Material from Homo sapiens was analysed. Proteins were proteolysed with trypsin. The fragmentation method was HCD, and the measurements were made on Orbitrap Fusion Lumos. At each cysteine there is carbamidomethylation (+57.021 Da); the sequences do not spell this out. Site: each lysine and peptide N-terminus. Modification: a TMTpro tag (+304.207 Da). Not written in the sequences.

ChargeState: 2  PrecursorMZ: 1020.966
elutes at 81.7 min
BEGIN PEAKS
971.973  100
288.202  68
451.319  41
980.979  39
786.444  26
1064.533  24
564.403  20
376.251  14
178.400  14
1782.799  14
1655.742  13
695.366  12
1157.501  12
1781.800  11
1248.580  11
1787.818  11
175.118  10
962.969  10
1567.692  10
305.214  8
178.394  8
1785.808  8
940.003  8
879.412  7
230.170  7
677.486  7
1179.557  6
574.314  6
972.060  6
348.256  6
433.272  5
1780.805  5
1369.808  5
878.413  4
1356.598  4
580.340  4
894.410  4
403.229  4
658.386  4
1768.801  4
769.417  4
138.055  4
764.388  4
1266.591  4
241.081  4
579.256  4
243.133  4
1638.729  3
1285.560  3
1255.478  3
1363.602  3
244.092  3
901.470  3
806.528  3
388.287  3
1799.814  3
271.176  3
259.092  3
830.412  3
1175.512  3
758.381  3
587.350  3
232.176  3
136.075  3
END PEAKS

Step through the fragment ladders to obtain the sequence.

The precursor is at m/z 1020.966, its charge is 2+, and its neutral mass is 2039.917 Da.

We read the y series from the C-terminus, starting from water plus a proton (19.018):
y1 175.118: +156.100 = R
y2 288.202: +113.084 = L/I
y3 403.229: +115.027 = D
y5 587.350: +184.121 = a gap that fits A + L/I (order open)
y6 658.386: +71.036 = A
y7 786.444: +128.058 = Q
y8 901.470: +115.026 = D
y9 1064.533: +163.063 = Y
y10 1179.557: +115.024 = D
Going from the last y ion to the whole peptide (MH+): 861.37 = residues not identified by this step

For the b series, read from the N-terminus and start from a proton (1.007):
b1 376.251: +375.244 = A with the terminal +304.21
b2 433.272: +57.021 = G
b3 580.340: +147.068 = F
b4 695.366: +115.026 = D
b 1255.478: +560.112 = residues not identified by this step

From b 695.366, y 1179.557 and the neutral mass: 167.01 = S(+79.97)

That gives AGFDS(+79.97)DYDQA{184.121}DLR; these steps do not settle the rest. Any L could be I.

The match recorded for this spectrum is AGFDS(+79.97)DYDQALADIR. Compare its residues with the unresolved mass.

- LA: calculated 184.121, observed 184.121
The peptide's calculated mass is 2039.916 Da.

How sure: 99%
Explained peaks: 136.075 [imm Y], 175.118 [y1], 244.092 [internal DQ], 271.176 [y2-NH3], 288.202 [y2], 305.214 [tag ion], 348.256 [a1], 376.251 [b1], 403.229 [y3], 433.272 [b2], 580.340 [b3], 587.350 [y5], 658.386 [y6], 695.366 [b4], 764.388 [b5-H3PO4], 769.417 [y7-NH3], 786.444 [y7], 879.412 [b6-H3PO4], 901.470 [y8], 971.973 [precursor-H3PO4++], 1064.533 [y9], 1157.501 [b8-H3PO4], 1179.557 [y10], 1248.580 [y11-H3PO4], 1255.478 [b8], 1285.560 [b9-H3PO4], 1356.598 [b10-H3PO4], 1363.602 [y12-H3PO4], 1655.742 [b13-H3PO4]